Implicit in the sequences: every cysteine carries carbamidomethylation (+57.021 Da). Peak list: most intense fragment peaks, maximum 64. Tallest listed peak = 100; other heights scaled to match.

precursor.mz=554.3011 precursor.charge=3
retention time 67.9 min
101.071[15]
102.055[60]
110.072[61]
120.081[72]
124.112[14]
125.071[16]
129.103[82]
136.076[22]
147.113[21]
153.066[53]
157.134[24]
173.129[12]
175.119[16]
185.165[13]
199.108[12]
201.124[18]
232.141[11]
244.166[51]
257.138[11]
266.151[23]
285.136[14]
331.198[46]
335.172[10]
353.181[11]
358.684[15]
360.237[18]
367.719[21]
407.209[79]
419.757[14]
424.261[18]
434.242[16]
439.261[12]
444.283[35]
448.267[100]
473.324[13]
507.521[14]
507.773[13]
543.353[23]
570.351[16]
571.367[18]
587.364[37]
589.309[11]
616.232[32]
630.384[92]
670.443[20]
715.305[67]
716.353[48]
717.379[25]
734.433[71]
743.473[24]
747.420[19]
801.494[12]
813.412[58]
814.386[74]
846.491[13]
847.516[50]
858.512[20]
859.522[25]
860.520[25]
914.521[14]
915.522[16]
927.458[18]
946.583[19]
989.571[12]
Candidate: HFDSEVVLFNIKGR
Probability: 99%
PTMs: none
Chemical formula: C76H117N21O21
Calculated mass: 1659.8733 Da
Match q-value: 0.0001
Order not shown by the fragments: H1-F2, D3-E5
Marked peaks: 102.055: immonium E; 110.072: immonium H; 120.081: immonium F; 175.119: y1; 232.141: y2; 257.138: a2; 285.136: b2; 360.237: y3; 367.719: y6^2; 424.261: y7^2; 473.324: y4; 587.364: y5; 616.232: b5; 715.305: b6; 734.433: y6; 847.516: y7; 927.458: b8; 946.583: y8

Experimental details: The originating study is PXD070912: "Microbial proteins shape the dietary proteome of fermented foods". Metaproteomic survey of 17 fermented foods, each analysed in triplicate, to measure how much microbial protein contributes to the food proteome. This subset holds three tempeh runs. Recorded for this sample: material: tempeh; extract: SDS lysate, S-Trap tryptic peptides. The digestion used trypsin. The mass spectrometer used was Orbitrap Exploris 480, with HCD as the fragmentation method.